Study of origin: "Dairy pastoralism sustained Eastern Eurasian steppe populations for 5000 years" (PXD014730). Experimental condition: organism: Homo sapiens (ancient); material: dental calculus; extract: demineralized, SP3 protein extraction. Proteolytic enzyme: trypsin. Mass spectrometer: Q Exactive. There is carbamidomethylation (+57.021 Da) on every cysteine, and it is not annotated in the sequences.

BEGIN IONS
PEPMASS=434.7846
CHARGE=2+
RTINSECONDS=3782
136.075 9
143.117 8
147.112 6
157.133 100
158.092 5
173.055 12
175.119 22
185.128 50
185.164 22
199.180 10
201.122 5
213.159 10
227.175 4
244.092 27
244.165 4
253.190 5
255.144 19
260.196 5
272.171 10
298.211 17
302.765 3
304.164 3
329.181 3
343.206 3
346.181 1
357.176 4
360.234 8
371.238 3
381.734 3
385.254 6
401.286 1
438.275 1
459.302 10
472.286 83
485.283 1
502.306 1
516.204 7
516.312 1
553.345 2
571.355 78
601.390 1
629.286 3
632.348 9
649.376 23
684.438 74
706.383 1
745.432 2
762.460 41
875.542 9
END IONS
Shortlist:
* ALLVSLPR | 99%
Mods: none
Intensity explained: 70%
Measured neutral mass: 867.555 Da
Order not fixed by the main ion series: A1-L2
Assigned peaks: a2+ at 157.133, y1-NH3+ at 158.092, y1+ at 175.119, b2+ at 185.128, internal LV-CO at 185.164, internal LL-CO at 199.180, internal SL at 201.122, internal LV at 213.159, internal LL at 227.175, y2-NH3+ at 255.144, y2+ at 272.171, b3+ at 298.211, y3+ at 385.254, y4+ at 472.286, y5-H2O+ at 553.345, y5+ at 571.355, y6+ at 684.438